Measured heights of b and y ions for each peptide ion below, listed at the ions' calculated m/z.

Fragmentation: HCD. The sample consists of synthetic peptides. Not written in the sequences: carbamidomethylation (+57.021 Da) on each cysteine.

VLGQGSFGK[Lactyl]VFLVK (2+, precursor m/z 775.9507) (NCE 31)
147.113	93 y1
213.160	100 b2
246.181	16 y2
270.181	28 b3
359.265	15 y3
431.773	12 y7++
506.334	92 y4
605.402	40 y5
805.518	18 y6
862.540	74 y7
1009.608	21 y8
1153.662	60 y10
1192.636	16 b11
1305.720	10 b12
1338.742	11 y12

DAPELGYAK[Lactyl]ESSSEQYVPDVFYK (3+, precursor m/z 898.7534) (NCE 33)
147.113	9 y1
187.071	3 b2
284.124	5 b3
310.176	12 y2
384.700	8 y6++
413.167	11 b4
457.245	20 y3
526.251	5 b5
556.313	15 y4
583.272	4 b6
671.340	5 y5
746.336	7 b7
768.393	100 y6
817.373	8 b8
867.461	29 y7
1017.489	5 b9
1030.524	18 y8
1141.547	7 y19++
1146.531	3 b10
1158.583	7 y9
1233.563	2 b11
1287.626	5 y10
1374.658	3 y11
1407.627	2 b13

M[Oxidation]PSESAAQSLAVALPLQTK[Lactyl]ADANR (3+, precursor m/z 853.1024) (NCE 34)
175.119	41 y1
245.095	3 b2
289.162	4 y2
360.199	10 y3
475.226	5 y4
546.263	9 y5
649.857	5 y11++
746.379	4 y6
818.335	8 b8
847.427	18 y7
905.367	12 b9
975.485	9 y8
1005.553	9 y19++
1088.569	5 y9
1089.488	11 b11
1185.622	100 y10
1298.706	9 y11
1369.743	6 y12
1468.812	6 y13

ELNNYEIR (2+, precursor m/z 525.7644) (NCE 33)
175.119	14 y1
243.134	1 b2
288.203	2 y2
357.177	3 b3
471.220	14 b4
580.309	100 y4

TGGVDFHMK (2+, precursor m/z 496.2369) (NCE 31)
147.113	84 y1
159.076	36 b2
216.098	21 b3
278.153	28 y2
315.166	100 b4
388.692	3 y6++
415.212	23 y3
417.202	21 y7++
445.713	5 y8++
562.281	15 y4
677.308	45 y5
714.321	5 b7
776.376	22 y6
833.397	41 y7
845.361	6 b8
890.419	16 y8

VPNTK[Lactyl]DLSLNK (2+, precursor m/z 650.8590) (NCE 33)
147.113	33 y1
197.128	17 b2
261.156	31 y2
311.171	4 b3
374.240	8 y3
412.219	6 b4
461.272	16 y4
495.777	4 y8++
552.798	3 y9++
574.356	15 y5
601.325	100 y10++
612.335	2 b5
689.383	18 y6
727.362	6 b6
840.446	4 b7
889.499	18 y7
927.478	3 b8
990.547	29 y8
1104.589	41 y9
1201.642	14 y10